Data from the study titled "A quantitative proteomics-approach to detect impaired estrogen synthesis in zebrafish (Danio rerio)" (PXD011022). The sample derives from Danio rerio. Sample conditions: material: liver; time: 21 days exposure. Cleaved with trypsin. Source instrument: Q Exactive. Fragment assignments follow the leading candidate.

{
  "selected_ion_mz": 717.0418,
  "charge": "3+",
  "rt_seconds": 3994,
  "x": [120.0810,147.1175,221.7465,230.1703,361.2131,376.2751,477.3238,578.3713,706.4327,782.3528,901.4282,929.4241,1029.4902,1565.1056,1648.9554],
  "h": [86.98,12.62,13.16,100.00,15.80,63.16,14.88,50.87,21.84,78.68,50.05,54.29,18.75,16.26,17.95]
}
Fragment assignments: [(376.2751, "y1 +K(tmt)"), (477.3238, "y2 +T"), (578.3713, "y3 +T"), (706.4327, "y4 +Q"), (361.2131, "b1 +(tmt)-M"), (782.3528, "b5"), (929.4241, "b6 +F"), (901.4282, "a6"), (120.0810, "imm F"), (230.1703, "tag ion")]
Putative peptide: (tmt)-MFGC(cam)GFVSTGGLQTTK(tmt)
Probability correct: 0.90
Other contenders: none found
Theoretical neutral mass: 2148.1113 Da
Precursor error: -3.6 ppm
Share of listed intensity explained: 87%
Protein: phosphoethanolamine N-methyltransferase (pmt, A0A8M9QB56)
Residues: 263-278
Organism: Danio rerio
Stretches of unproven order: F2-G5, V7-L12